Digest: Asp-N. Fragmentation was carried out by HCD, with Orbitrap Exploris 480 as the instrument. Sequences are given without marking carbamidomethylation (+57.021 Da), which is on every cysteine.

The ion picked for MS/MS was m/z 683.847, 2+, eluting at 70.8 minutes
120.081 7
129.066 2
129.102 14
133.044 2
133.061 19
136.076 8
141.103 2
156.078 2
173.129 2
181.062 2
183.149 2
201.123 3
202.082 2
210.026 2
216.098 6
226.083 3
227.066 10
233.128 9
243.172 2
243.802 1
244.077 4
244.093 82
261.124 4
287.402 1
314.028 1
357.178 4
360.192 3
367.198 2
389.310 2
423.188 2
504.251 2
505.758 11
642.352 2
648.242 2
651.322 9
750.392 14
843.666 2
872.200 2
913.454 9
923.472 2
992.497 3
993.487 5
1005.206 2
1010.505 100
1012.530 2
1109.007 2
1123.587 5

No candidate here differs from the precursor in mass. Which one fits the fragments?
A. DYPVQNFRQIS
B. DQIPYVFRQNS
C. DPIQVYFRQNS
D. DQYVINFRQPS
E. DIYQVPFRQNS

DQIPYVFRQNS, choice B. Matches (b and y ions) = 0 for A, 9 for B, 3 for C, 2 for D and 2 for E.

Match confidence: fairly confident
Marked peaks:
1010.505 y8
244.093 b2
750.392 y6
505.758 y8^2+
227.066 b2-NH3
233.128 int(PY-CO)
651.322 y5
913.454 y7
136.076 imm(Y)
120.081 imm(F)
216.098 a2
993.487 y8-NH3
1123.587 y9
261.124 int(PY)
357.178 b3
360.192 int(PYV)
226.083 b2-H2O
992.497 y8-H2O
504.251 y4
202.082 y2-H2O